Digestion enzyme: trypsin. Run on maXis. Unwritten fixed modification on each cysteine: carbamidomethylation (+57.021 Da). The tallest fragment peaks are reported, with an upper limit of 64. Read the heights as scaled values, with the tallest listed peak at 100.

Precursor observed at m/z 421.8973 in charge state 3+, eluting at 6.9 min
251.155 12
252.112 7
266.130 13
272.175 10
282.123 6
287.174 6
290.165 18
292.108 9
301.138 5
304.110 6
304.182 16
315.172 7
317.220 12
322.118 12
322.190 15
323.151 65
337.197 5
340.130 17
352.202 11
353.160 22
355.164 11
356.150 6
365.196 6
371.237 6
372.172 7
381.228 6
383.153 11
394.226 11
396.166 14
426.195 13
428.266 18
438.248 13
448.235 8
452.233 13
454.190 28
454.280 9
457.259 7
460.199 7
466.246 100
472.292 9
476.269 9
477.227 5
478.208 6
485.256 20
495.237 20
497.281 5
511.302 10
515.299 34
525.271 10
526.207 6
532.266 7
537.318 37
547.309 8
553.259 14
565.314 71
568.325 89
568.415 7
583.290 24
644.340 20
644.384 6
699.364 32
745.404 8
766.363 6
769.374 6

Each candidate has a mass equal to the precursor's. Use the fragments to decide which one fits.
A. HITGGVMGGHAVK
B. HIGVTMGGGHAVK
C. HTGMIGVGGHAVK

Answer: A
The matched b and y ions number 9 for A, 5 for B and 4 for C.

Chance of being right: 0.99
Peak annotations:
  317.220 y3
  454.280 y4
  511.302 y5
  568.325 y6
  699.364 y7
  251.155 b2
  352.202 b3
  466.246 b5
  565.314 b6
  448.235 b5-18
  547.309 b6-18
  438.248 a5
  537.318 a6
  252.112 internal GGH
  323.151 internal GGHA
  365.196 internal GHAV
  383.153 internal MGGH